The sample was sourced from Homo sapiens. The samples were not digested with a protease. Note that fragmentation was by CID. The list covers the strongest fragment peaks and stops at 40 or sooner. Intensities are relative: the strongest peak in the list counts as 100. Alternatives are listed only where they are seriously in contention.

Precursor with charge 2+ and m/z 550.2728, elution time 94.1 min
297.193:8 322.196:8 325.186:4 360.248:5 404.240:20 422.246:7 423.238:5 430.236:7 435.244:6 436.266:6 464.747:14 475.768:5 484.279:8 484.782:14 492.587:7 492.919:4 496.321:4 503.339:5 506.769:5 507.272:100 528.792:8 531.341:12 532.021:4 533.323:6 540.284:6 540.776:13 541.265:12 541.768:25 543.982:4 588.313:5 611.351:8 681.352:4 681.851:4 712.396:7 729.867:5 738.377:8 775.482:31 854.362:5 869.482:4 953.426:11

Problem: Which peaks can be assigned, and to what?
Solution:
496.32 → y4
611.35 → y5 +D
712.40 → y6 +T
430.24 → y7 2+ +F
854.36 → b7
953.43 → b8 +V
541.27 → precursor-H2O 2+

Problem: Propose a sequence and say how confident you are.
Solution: [Gln->pyro-Glu]-QEFTDHLVK [almost certain]

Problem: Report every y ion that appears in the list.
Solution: y4, y5, y6 and y7.

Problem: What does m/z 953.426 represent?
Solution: Ion b8 is the peak at m/z 953.426: the first 8 residues (QEFTDHLV), charge 1+.